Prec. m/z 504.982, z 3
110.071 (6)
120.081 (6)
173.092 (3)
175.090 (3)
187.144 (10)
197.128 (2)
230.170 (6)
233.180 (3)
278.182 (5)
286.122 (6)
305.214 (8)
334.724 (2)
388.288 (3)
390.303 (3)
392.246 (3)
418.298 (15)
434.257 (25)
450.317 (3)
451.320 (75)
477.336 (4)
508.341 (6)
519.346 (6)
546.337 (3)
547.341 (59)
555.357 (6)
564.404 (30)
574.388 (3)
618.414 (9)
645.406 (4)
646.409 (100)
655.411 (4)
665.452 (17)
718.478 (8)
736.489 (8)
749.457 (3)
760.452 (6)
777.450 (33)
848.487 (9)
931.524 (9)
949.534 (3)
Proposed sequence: [TMTpro]-ELVMATLK[TMTpro]
Match probability: 0.99
PTMs: a TMTpro tag on the N-terminus and a TMTpro tag on K8 | Chemical formula: C56[13C]14H123N11[15N]4O18S | Calculated mass: 1511.9242 Da | Share of listed intensity explained: 79% | Cleavages seen: 7 of 7 | Neutral mass: 1511.924 Da
Interpreted peaks:
173.092: internal AT
305.214: intact tag
434.257: b1
451.320: y1
519.346: a2
547.341: b2
564.404: y2
618.414: a3
646.409: b3
665.452: y3
718.478: y4-18
736.489: y4
749.457: a4
777.450: b4
848.487: b5
931.524: b6-18
949.534: b6

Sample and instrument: Source organism: Rattus norvegicus. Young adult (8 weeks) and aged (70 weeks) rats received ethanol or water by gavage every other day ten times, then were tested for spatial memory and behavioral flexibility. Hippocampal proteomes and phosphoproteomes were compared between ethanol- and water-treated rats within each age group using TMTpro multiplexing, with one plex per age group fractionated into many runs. Conditions of this sample: material: hippocampus; time: young adult (8 weeks old at start); tmt mix: ethanol gavage and water gavage rats; fraction: 13. Proteolysis: trypsin. The experiment used Q Exactive HF as its mass spectrometer.